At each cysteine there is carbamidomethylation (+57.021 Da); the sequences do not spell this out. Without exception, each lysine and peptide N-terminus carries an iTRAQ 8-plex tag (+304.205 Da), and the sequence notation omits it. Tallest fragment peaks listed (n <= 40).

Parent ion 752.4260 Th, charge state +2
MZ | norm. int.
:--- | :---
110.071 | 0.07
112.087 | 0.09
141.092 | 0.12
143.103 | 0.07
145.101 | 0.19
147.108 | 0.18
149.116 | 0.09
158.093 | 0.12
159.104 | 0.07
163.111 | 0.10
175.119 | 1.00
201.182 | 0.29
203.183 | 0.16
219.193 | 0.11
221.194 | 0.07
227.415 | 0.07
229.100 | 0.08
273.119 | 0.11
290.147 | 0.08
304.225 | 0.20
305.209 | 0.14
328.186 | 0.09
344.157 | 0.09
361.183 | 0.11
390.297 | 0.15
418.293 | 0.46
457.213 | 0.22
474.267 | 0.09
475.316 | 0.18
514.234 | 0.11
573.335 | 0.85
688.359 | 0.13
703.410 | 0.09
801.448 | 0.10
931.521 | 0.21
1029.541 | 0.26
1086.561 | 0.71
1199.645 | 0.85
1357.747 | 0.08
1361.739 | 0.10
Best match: LGPMLDVLADR
Assignment confidence: very high, 99%
PTMs: only the fixed ones; Elemental formula: C59[13C]7H114N17[15N]O19S; Precursor error: -3.9 ppm; Matched intensity: 63%; Bond coverage: 9 of 10; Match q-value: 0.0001; Precursor neutral mass: 1502.837 Da; Order not fixed by the main ion series: P3-M4
Assignments:
- y1, 175.119
- y5, 573.335
- y10, 1086.561
- b1, 418.293
- y9, 1029.541
- int PMLD, 457.213
- b6, 931.521
- b2, 475.316
- a1, 390.297
- y6, 688.359
- y1-NH3, 158.093
- y2-NH3, 273.119
- y3, 361.183
- y7, 801.448
- immonium R-NH3, 112.087
- y4, 474.267
- b4, 703.410
- y3-NH3, 344.157
- int LDV, 328.186
- int PM, 229.100
- y2, 290.147

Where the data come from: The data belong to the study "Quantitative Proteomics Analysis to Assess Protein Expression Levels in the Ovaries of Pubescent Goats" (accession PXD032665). Sample source (organism): Capra hircus. The sample: strain: Anhui white goat; material: ovary; itraq mix: prepubertal and pubertal ovaries. Proteins were cut into peptides with trypsin. Data acquired on Q Exactive HF.